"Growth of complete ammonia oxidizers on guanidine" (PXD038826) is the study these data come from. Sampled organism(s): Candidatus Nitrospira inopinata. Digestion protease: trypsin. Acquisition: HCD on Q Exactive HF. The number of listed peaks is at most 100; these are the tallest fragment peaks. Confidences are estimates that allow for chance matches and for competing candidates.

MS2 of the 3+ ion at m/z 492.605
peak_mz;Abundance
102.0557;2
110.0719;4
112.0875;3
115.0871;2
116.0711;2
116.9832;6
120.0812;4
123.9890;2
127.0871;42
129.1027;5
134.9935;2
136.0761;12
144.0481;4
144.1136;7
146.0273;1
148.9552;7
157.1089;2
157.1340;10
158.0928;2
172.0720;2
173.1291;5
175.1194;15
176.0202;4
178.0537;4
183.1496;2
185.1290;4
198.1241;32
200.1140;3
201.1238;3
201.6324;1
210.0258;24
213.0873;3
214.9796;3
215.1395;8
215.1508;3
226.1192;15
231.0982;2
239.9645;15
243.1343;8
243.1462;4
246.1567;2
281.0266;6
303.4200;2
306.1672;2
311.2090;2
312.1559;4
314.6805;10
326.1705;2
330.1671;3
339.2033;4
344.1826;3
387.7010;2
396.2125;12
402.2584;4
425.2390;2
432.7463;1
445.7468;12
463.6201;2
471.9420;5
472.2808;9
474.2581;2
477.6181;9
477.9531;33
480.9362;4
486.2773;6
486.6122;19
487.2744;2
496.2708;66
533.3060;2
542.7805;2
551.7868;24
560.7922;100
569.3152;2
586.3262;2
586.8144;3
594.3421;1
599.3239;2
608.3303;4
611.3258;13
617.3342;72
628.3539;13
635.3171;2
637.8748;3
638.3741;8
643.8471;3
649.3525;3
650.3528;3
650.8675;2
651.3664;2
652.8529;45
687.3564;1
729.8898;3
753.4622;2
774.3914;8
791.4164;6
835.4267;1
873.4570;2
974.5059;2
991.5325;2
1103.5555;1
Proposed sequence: K[Carbamyl]AIETVYPERAR
How sure: fairly confident
Modifications: carbamylation on K1
Formula: C64H106N20O20
Backbone bonds with an ion: 10 of 11
Taxon: Candidatus Nitrospira
Precursor neutral mass: 1474.793 Da
Residues the ladder does not order: P8-E9
Peak identities:
102.0557 imm(E)
112.0875 imm(R-17)
136.0761 imm(Y)
144.1136 a1
157.1089 y1-18
157.1340 AI-28 internal
158.0928 y1-17
173.1291 TV-28 internal
175.1194 y1
185.1290 AI internal
201.1238 TV internal
201.6324 y3^2
213.0873 ET-18 internal
215.1395 IE-28 internal
215.1508 a2
226.1192 b2-17
231.0982 ET internal
243.1343 IE internal
243.1462 b2
246.1567 y2
306.1672 y5-17^2
312.1559 ETV-18 internal
314.6805 y5^2
326.1705 IET-18 internal
330.1671 ETV internal
339.2033 b3-17
344.1826 IET internal
387.7010 y6-17^2
396.2125 y6^2
402.2584 y3
445.7468 y7^2
496.2708 y8^2
551.7868 y9-18^2
560.7922 y9^2
586.3262 b5
608.3303 y10-18^2
611.3258 y5-17
617.3342 y10^2
628.3539 y5
643.8471 y11-18^2
652.8529 y11^2
774.3914 y6-17
791.4164 y6
873.4570 y7-17
974.5059 y8-17
991.5325 y8
1103.5555 y9-17